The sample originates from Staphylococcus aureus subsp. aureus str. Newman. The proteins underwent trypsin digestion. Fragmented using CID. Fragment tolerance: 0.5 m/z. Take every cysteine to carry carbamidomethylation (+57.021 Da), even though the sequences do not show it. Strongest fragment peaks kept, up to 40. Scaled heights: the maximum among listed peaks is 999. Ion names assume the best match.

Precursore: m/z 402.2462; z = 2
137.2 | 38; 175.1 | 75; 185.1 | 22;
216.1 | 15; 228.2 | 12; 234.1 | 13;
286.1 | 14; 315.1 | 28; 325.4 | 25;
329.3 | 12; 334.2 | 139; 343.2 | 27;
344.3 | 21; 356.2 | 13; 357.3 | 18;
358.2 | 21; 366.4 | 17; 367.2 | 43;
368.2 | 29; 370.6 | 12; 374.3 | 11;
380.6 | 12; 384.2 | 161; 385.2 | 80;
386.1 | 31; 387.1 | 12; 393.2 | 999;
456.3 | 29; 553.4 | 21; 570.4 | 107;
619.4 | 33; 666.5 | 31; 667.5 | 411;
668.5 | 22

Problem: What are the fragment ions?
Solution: 185.1 (y1 +R[Label:13C(6)15N(4)]); 456.3 (y4 +SAL); 570.4 (y5 +N); 667.5 (y6 +P); 334.2 (y6^2); 619.4 (b6); 553.4 (y5-NH3); 393.2 (prec-H2O^2); 668.5 (y6 iso1)

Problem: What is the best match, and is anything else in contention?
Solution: K[Label:13C(6)15N(2)]PNSALR[Label:13C(6)15N(4)] (0.90); or K[Label:13C(6)15N(2)]PNASLR[Label:13C(6)15N(4)] (0.05)
Two adjacent residues could be the other way round.